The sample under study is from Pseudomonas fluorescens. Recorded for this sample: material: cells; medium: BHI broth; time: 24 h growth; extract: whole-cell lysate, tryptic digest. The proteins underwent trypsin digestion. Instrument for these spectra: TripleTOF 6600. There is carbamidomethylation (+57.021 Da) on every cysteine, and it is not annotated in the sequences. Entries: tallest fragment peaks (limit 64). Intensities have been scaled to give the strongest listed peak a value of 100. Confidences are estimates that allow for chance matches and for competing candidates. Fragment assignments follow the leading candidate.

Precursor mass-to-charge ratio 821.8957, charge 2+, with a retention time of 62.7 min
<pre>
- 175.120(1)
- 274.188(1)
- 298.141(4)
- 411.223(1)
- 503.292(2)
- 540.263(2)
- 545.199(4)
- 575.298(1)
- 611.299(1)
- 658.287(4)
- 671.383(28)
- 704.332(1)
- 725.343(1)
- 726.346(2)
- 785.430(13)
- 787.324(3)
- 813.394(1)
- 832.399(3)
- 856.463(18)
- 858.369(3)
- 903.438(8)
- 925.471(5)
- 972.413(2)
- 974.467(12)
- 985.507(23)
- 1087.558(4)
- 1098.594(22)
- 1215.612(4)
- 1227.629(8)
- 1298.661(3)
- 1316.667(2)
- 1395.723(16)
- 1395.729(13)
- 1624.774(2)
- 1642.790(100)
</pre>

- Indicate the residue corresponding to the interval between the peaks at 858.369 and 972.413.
  gap=114.044; residue=asparagine (N); residue mass=114.043

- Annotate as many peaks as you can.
  175.120 → y1
298.141 → internal PAE
411.223 → internal PAEL
503.292 → y5
540.263 → internal PAELE
545.199 → b5
611.299 → internal PAELEA
658.287 → b6
671.383 → y7
785.430 → y8
787.324 → b7
813.394 → prec-NH3^2
856.463 → y9
858.369 → b8
972.413 → b9
985.507 → y10
1098.594 → y11
1227.629 → y12
1298.661 → y13
1395.723 → y14
1642.790 → prec

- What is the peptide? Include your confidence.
  CSPAELEANPAGALSR (near certain, 99%)

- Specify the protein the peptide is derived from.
  Aspartate--tRNA(Asp/Asn) ligase (aspS, C3JYT1), residues 458 to 473.

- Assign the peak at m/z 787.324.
  m/z 787.324 = b7; the first 7 residues (CSPAELE), charge 1+.

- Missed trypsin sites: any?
  It has none.